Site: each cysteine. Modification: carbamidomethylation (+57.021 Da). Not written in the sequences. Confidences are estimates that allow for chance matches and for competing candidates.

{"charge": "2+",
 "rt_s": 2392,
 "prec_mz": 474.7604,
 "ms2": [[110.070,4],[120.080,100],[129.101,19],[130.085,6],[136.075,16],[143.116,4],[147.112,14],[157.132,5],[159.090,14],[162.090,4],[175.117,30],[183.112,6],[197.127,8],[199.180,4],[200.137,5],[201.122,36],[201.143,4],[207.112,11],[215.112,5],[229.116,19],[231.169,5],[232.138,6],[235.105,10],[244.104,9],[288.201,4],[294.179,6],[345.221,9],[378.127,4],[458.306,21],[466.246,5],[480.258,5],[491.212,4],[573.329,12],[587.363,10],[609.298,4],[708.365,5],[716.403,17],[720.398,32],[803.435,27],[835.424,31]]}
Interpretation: IDFDIIGR (prob. 0.99)
Elemental formula: C43H69N11O13
Calculated mass: 947.5076 Da
Error: -1.5 ppm
Intensity explained: 58%
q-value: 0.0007
Peak annotations: 120.080: F immonium; 175.117: y1; 201.122: a2; 215.112: y2-17; 229.116: b2; 232.138: y2; 345.221: y3; 378.127: DFD internal; 458.306: y4; 466.246: precursor-17^2; 491.212: b4; 573.329: y5; 720.398: y6; 835.424: y7

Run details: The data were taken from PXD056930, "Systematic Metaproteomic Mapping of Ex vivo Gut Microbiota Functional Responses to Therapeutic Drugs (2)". Experimental condition: organism: human gut metagenome; material: feces (ex vivo cultured gut microbiota). The protein sample was treated with trypsin for digestion. Instrument: Orbitrap Exploris 480; fragmentation: HCD.